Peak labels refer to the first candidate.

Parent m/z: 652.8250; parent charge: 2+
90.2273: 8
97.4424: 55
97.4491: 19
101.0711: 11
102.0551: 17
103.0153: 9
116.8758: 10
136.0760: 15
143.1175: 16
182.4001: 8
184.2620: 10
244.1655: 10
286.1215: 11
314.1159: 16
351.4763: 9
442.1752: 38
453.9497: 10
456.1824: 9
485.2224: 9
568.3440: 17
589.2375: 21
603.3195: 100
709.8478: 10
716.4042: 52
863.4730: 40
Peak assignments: 603.3195 -> y6, 716.4042 -> y7 +L, 863.4730 -> y8 +F, 314.1159 -> b3 +C(pyrocam)GL, 442.1752 -> b4 +Q, 589.2375 -> b5 +F, 286.1215 -> a3, 101.0711 -> imm(Q)
Peptide call: C(pyrocam)GLQFLGNVASR (prob. 40%)
Measured neutral mass: 1303.635 Da

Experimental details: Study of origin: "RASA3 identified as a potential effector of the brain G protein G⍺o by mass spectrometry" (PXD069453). Species sampled: Mus musculus. Sample details: material: whole brain lysate immunoprecipitate; treatment: control IgG IP; extract: gel plug in-gel tryptic digest. Digestion protease: trypsin. Fragmentation: HCD; instrument: Q Exactive Plus.